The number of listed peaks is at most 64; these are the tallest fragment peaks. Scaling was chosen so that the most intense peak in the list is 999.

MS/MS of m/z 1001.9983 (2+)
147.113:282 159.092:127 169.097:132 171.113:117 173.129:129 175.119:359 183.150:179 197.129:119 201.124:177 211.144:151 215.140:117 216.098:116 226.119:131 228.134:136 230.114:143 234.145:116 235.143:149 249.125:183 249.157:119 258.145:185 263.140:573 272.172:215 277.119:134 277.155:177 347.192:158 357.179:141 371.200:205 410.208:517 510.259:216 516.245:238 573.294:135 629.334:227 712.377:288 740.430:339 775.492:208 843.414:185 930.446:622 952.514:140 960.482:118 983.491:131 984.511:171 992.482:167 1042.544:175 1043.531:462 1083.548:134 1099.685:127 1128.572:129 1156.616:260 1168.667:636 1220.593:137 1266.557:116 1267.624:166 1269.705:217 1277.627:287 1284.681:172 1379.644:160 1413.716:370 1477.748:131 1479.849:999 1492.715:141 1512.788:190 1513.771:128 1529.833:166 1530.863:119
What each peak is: 147.113 is y1, 234.145 is y2, 357.179 is internal QVE, 371.200 is y3, 712.377 is y7, 843.414 is y8, 930.446 is y9, 960.482 is b9, 1043.531 is y10, 1156.616 is y11, 1284.681 is y12, 1413.716 is y13, 1512.788 is y14
Best hit: GFASQVEQLISMGANVHSK
Match probability: 0.90
Not ruled out: none
Elemental formula: C86H139N25O28S; Theoretical neutral mass: 2001.9942 Da; Error: -6.1 ppm; Intensity explained: 25%; Bonds covered: 11 of 18; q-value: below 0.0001; Protein match: 3'-5' RNA helicase YTHDC2 (YTHDC2, Q9H6S0); Position in protein: 518-536; Taxon: Homo sapiens; Precursor neutral mass: 2001.982 Da

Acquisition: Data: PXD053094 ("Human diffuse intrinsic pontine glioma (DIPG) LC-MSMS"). Source organism: Homo sapiens. Sample details: material: anti-Flag immunoprecipitate from whole-cell lysate; extract: Flag affinity pull-down, SDS-PAGE gel bands. The proteins had been digested by trypsin. Instrument: Q Exactive HF (fragmentation by HCD).